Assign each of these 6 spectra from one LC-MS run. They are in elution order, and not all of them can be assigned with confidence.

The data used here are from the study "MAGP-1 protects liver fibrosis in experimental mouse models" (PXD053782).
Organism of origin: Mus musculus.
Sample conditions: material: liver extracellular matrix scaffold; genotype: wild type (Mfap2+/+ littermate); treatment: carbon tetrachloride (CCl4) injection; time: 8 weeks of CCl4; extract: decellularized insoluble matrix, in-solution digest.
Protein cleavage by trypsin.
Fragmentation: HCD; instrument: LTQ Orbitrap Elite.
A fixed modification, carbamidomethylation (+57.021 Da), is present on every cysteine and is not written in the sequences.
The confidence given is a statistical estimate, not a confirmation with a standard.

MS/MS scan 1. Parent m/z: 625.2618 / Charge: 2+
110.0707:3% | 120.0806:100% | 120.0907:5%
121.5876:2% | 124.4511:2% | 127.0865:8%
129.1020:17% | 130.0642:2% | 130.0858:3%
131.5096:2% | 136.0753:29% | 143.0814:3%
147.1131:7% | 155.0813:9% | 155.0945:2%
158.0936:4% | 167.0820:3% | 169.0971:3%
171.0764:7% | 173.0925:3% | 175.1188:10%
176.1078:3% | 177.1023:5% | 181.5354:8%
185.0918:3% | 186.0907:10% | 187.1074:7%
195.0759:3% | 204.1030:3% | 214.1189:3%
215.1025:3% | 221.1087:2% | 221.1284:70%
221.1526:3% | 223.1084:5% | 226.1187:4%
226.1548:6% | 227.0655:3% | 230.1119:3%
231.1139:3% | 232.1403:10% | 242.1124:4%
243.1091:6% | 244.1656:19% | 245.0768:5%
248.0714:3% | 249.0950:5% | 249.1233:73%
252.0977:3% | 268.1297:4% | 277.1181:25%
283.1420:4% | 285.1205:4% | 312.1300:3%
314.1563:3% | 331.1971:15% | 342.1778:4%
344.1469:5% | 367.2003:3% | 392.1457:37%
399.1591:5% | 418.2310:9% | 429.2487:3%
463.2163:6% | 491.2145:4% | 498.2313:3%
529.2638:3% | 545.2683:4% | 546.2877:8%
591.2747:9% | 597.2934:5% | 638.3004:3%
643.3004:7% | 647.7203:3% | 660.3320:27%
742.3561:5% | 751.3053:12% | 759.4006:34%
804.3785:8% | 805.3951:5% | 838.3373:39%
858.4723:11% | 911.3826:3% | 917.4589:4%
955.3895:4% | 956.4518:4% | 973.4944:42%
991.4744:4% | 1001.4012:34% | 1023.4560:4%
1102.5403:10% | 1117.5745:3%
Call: TFYSCT(+27.99)TEGR [45%]; TFYSCTT(+27.99)EGR [40%]
Fragment matches for the first candidate: [(175.1188, "y1"), (232.1403, "y2"), (591.2747, "y5"), (751.3053, "y6"), (838.3373, "y7"), (1001.4012, "y8"), (249.1233, "b2"), (158.0936, "y1-NH3"), (231.1139, "b2-H2O"), (221.1284, "a2"), (248.0714, "int. SC"), (120.0806, "Imm-F"), (136.0753, "Imm-Y")]

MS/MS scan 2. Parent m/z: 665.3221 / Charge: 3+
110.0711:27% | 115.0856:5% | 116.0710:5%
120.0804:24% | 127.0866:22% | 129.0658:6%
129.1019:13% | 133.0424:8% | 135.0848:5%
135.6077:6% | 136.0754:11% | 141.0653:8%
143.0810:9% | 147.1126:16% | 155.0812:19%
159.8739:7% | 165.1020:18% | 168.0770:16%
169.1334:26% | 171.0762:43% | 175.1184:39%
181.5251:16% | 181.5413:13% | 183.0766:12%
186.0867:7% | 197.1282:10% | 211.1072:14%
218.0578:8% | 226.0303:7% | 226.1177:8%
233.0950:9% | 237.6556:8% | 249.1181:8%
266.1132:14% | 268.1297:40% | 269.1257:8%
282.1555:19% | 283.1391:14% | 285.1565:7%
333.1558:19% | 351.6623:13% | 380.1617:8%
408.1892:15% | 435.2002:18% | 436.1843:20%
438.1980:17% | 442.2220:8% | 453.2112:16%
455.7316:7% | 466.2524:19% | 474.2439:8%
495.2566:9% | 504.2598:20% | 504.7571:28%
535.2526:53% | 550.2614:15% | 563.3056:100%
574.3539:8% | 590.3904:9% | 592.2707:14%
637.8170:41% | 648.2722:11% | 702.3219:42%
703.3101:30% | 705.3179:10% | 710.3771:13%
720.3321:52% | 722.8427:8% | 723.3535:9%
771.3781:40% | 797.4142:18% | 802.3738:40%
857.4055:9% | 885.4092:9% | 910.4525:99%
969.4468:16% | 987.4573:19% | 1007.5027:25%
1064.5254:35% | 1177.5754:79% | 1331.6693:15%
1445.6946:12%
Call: QGPP(+15.99)GPP(+15.99)GPP(+15.99)GPP(+15.99)SFPGPHR [70%]; something else [30%]
Fragment matches: [(175.1184, "y1"), (466.2524, "y4"), (563.3056, "y5"), (282.1555, "y5²⁺"), (710.3771, "y6"), (797.4142, "y7"), (910.4525, "y8"), (455.7316, "y8²⁺"), (1007.5027, "y9"), (504.2598, "y9²⁺"), (1064.5254, "y10"), (1177.5754, "y11"), (637.8170, "y12²⁺"), (1331.6693, "y13"), (722.8427, "y14²⁺"), (771.3781, "y15²⁺"), (186.0867, "b2"), (283.1391, "b3"), (453.2112, "b5"), (550.2614, "b6"), (720.3321, "b8"), (987.4573, "b11"), (495.2566, "y9-H2O²⁺"), (168.0770, "b2-H2O"), (266.1132, "b3-NH3"), (435.2002, "b5-H2O"), (436.1843, "b5-NH3"), (702.3219, "b8-H2O"), (703.3101, "b8-NH3"), (969.4468, "b11-H2O"), (127.0866, "int. GP-CO"), (143.0810, "int. P(+15.99)G-CO"), (155.0812, "int. GP"), (171.0762, "int. P(+15.99)G"), (211.1072, "int. PP(+15.99)"), (268.1297, "int. GPP(+15.99)"), (438.1980, "int. P(+15.99)GPP(+15.99)G"), (535.2526, "int. PP(+15.99)GPP(+15.99)G"), (110.0711, "Imm-H"), (120.0804, "Imm-F")]

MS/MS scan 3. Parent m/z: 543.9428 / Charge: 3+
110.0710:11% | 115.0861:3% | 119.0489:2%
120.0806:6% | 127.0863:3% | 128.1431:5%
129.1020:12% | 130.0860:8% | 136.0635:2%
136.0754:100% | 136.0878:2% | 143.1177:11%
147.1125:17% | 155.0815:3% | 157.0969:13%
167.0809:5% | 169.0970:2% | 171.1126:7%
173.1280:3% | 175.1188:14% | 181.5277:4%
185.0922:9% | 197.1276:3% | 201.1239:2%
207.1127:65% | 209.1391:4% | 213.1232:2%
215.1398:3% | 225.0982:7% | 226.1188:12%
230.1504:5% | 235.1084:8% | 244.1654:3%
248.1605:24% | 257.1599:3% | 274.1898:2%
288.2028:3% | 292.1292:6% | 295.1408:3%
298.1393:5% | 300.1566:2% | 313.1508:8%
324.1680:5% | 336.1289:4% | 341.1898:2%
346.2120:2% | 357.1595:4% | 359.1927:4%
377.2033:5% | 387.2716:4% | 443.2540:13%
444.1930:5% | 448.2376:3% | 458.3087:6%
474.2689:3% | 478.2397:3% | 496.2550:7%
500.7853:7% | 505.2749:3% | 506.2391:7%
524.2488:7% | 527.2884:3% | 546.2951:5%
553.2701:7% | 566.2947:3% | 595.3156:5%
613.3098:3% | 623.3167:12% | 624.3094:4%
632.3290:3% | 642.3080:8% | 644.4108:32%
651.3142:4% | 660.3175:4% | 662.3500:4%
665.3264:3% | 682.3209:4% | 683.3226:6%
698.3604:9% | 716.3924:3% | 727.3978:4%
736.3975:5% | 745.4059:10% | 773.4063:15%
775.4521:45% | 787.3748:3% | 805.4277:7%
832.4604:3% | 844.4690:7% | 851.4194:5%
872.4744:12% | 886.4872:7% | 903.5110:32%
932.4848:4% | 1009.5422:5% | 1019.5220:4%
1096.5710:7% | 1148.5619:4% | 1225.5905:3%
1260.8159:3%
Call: AYGIESHVLS(+27.99)PAETK [90%]
Explained intensity: 48% | Cleavages seen: 12 of 14 | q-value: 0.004
Fragment matches: [(147.1125, "y1"), (248.1605, "y2"), (377.2033, "y3"), (448.2376, "y4"), (660.3175, "y6"), (773.4063, "y7"), (872.4744, "y8"), (1009.5422, "y9"), (505.2749, "y9²⁺"), (1096.5710, "y10"), (1225.5905, "y11"), (613.3098, "y11²⁺"), (698.3604, "y13²⁺"), (235.1084, "b2"), (292.1292, "b3"), (129.1020, "y1-H2O"), (130.0860, "y1-NH3"), (230.1504, "y2-H2O"), (359.1927, "y3-H2O"), (527.2884, "y5-H2O"), (642.3080, "y6-H2O"), (496.2550, "y9-H2O²⁺"), (207.1127, "a2"), (143.1177, "int. GI-CO"), (169.0970, "int. PA"), (171.1126, "int. GI"), (225.0982, "int. SH"), (298.1393, "int. PAE"), (300.1566, "int. GIE"), (324.1680, "int. SHV"), (110.0710, "Imm-H"), (136.0754, "Imm-Y")]

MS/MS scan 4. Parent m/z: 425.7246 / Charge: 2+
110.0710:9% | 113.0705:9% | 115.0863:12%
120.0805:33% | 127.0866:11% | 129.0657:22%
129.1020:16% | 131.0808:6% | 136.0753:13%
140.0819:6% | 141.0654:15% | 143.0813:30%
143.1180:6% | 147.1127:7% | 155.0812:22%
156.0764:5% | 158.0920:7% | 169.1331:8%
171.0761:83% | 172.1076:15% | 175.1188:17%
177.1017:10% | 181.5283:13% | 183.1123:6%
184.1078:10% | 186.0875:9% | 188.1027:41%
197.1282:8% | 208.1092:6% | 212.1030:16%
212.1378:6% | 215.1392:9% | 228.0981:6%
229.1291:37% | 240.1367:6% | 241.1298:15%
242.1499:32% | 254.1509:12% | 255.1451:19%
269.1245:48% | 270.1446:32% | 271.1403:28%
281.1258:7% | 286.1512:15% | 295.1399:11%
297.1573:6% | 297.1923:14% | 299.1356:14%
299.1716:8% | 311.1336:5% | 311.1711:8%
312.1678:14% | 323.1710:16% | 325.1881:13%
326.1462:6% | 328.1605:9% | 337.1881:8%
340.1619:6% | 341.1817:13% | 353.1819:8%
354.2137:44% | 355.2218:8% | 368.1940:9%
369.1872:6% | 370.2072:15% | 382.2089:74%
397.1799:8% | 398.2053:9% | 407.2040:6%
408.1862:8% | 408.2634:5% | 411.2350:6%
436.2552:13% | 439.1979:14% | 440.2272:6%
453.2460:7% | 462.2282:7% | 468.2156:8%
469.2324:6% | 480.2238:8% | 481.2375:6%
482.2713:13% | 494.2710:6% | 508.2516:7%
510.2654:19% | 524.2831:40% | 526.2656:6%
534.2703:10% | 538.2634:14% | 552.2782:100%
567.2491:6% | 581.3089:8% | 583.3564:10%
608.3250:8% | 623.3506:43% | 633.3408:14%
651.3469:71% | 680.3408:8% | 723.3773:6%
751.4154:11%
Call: GAPGVAGAPGP [60%]; something else [40%]
Fragment matches: [(270.1446, "y3"), (341.1817, "y4"), (398.2053, "y5"), (129.0657, "b2"), (382.2089, "b5"), (453.2460, "b6"), (510.2654, "b7"), (581.3089, "b8"), (155.0812, "y2-H2O"), (323.1710, "y4-H2O"), (208.1092, "b3-H2O"), (354.2137, "a5"), (482.2713, "a7")]

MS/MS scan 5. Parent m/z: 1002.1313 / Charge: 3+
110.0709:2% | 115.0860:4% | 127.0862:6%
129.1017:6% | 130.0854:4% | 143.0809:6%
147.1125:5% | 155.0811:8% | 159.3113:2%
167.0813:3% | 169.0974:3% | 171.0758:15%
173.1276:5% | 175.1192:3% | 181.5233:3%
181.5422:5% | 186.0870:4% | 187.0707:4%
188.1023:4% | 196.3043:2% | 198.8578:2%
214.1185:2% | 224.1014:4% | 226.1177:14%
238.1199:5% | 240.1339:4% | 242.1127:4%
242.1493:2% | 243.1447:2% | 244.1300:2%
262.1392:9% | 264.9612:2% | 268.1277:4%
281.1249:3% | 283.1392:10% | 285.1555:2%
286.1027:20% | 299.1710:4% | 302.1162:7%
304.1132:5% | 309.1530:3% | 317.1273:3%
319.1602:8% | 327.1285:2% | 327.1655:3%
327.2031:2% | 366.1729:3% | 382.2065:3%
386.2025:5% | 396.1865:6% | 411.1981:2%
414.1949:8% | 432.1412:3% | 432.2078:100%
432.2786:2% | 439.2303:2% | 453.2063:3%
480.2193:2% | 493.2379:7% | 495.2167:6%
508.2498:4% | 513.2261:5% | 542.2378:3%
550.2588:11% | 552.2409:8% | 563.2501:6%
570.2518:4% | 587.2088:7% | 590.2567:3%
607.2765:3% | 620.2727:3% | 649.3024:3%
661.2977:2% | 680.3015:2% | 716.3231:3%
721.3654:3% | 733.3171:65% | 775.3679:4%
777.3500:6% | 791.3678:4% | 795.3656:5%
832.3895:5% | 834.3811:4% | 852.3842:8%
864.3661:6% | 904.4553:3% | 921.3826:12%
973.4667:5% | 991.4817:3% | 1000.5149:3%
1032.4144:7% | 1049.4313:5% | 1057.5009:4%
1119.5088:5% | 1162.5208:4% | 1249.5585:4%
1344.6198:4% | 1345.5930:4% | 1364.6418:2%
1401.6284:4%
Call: GETGPAGPQGPP(+15.99)GPQGPSGLSIQGMP(+15.99)GMP(+15.99)GDK [70%]; something else [30%]
Fragment matches: [(147.1125, "y1"), (262.1392, "y2"), (319.1602, "y3"), (432.2078, "y4"), (563.2501, "y5"), (620.2727, "y6"), (733.3171, "y7"), (864.3661, "y8"), (921.3826, "y9"), (1049.4313, "y10"), (1162.5208, "y11"), (1249.5585, "y12"), (187.0707, "b2"), (513.2261, "b6"), (570.2518, "b7"), (795.3656, "b9"), (852.3842, "b10"), (1119.5088, "b13"), (1344.6198, "b15"), (1401.6284, "b16"), (129.1017, "y1-H2O"), (130.0854, "y1-NH3"), (244.1300, "y2-H2O"), (414.1949, "y4-H2O"), (1032.4144, "y10-NH3"), (1345.5930, "y13-NH3"), (327.1285, "b4-H2O"), (495.2167, "b6-H2O"), (552.2409, "b7-H2O"), (649.3024, "b8-H2O"), (777.3500, "b9-H2O"), (834.3811, "b10-H2O"), (127.0862, "int. GP-CO"), (143.0809, "int. P(+15.99)G-CO"), (155.0811, "int. GP"), (169.0974, "int. PA"), (171.0758, "int. P(+15.99)G"), (186.0870, "int. QG"), (224.1014, "int. GPS-H2O"), (226.1177, "int. PQ"), (242.1127, "int. GPS"), (242.1493, "int. IQ"), (268.1277, "int. GPP(+15.99)"), (283.1392, "int. GPQ"), (286.1027, "int. P(+15.99)GD"), (299.1710, "int. IQG"), (302.1162, "int. GMP(+15.99)"), (317.1273, "int. QGM"), (327.1655, "int. TGPA"), (386.2025, "int. SIQG"), (396.1865, "int. QGPP(+15.99)"), (453.2063, "int. P(+15.99)GPQG"), (493.2379, "int. PQGPP(+15.99)"), (508.2498, "int. PAGPQG"), (550.2588, "int. PQGPP(+15.99)G"), (587.2088, "int. P(+15.99)GMP(+15.99)GD")]

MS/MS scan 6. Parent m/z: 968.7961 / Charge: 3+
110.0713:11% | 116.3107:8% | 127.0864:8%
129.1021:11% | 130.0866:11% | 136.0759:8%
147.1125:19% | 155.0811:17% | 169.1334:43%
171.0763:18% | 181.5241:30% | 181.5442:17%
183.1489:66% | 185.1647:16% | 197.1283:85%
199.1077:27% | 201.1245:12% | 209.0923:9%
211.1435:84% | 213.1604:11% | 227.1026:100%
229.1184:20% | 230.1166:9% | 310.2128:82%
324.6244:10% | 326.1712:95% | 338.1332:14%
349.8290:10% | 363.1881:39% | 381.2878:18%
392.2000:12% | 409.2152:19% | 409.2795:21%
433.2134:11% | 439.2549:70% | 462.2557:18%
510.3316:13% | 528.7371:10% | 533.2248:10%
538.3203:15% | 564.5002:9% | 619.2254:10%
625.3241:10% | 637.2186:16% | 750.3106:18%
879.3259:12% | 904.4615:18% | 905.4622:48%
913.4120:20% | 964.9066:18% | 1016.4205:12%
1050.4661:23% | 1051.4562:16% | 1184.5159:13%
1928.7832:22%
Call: VPIVEPEVLPDGDHDLEHCQYVSEK [90%]
Explained intensity: 49% | Cleavages seen: 11 of 24 | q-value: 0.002
Fragment matches: [(147.1125, "y1"), (363.1881, "y3"), (462.2557, "y4"), (625.3241, "y5"), (913.4120, "y7"), (1050.4661, "y8"), (1928.7832, "y16"), (964.9066, "y16²⁺"), (197.1283, "b2"), (310.2128, "b3"), (409.2795, "b4"), (538.3203, "b5"), (129.1021, "y1-H2O"), (130.0866, "y1-NH3"), (169.1334, "a2"), (381.2878, "a4"), (510.3316, "a5"), (326.1712, "int. VEP"), (439.2549, "int. PIVE"), (637.2186, "int. PDGDHD"), (110.0713, "Imm-H"), (136.0759, "Imm-Y")]